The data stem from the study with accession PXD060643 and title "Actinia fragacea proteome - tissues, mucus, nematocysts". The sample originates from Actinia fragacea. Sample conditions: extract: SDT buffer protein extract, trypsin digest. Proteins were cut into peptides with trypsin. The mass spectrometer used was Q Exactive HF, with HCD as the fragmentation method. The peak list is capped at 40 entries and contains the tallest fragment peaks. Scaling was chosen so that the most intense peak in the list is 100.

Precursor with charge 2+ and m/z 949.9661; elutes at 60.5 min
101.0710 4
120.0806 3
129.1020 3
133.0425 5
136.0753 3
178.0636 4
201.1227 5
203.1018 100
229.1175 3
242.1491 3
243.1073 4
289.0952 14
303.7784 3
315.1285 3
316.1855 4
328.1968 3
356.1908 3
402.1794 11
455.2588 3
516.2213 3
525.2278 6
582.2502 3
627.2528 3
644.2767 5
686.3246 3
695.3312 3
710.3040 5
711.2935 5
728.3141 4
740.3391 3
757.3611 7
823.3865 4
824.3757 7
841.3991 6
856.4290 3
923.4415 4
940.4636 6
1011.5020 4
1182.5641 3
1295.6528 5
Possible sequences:
* EVANEGGALVAGNIC[Carbamidomethyl]QIPS (confidence 99%)
Modified residues: carbamidomethylation on C15 | Precursor mass error: -1.4 ppm | Matched intensity: 82% | Cleavages seen: 9 of 18 | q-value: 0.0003 | Cleavage: one end was not made by the enzyme | Order taken from the database: E1-V2, A3-A8, G12-N13, C15-Q16, P18-S19
Fragment assignments: 101.0710 (immonium Q), 133.0425 (immonium C(cam)), 201.1227 (a2), 203.1018 (y2), 229.1175 (b2), 242.1491 (internal-QI), 243.1073 (internal-AGN), 289.0952 (internal-C[Carbamidomethyl]Q), 315.1285 (internal-ANE), 316.1855 (y3), 356.1908 (internal-AGNI), 402.1794 (internal-IC[Carbamidomethyl]Q), 516.2213 (internal-NIC[Carbamidomethyl]Q), 525.2278 (b5-H2O), 582.2502 (b6-H2O), 710.3040 (b8-H2O), 711.2935 (b8-NH3), 728.3141 (b8), 823.3865 (b9-H2O), 824.3757 (b9-NH3), 841.3991 (b9), 923.4415 (b10-NH3), 940.4636 (b10), 1011.5020 (b11), 1182.5641 (b13), 1295.6528 (b14)